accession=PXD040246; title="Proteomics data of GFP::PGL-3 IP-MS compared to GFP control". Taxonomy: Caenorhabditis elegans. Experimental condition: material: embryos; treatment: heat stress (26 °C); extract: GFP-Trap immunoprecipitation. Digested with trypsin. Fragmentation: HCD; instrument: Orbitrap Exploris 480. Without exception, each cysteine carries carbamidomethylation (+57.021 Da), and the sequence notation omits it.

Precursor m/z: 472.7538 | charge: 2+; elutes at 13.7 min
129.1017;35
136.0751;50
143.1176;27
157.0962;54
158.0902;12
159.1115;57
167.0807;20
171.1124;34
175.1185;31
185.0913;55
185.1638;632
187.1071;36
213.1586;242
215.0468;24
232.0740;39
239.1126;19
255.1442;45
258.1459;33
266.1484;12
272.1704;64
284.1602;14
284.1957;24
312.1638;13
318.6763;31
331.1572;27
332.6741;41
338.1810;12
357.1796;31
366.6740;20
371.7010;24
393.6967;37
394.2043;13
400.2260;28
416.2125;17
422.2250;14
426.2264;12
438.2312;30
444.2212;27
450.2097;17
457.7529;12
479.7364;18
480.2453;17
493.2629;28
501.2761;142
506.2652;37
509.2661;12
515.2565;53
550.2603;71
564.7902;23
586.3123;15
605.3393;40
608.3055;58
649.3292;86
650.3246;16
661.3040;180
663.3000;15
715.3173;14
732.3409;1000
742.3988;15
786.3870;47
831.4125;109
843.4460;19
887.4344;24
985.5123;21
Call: LVACTQPR [confident]
Formula: C39H69N13O12S; Theoretical neutral mass: 943.4909 Da; Intensity explained: 67%; Cleavages seen: 7 of 7; Source protein: Pre-mRNA-splicing factor ATP-dependent RNA helicase ddx-15 (ddx-15, Q20875); Taxon: Caenorhabditis elegans; Measured neutral mass: 943.493 Da
Matched peaks:
175.1185  y1
272.1704  y2
400.2260  y3
501.2761  y4
661.3040  y5
331.1572  y5 2+
732.3409  y6
366.6740  y6 2+
831.4125  y7
416.2125  y7 2+
213.1586  b2
284.1957  b3
444.2212  b4
158.0902  y1-NH3
255.1442  y2-NH3
715.3173  y6-NH3
185.1638  a2
143.1176  VA-CO internal
171.1124  VA internal
232.0740  AC internal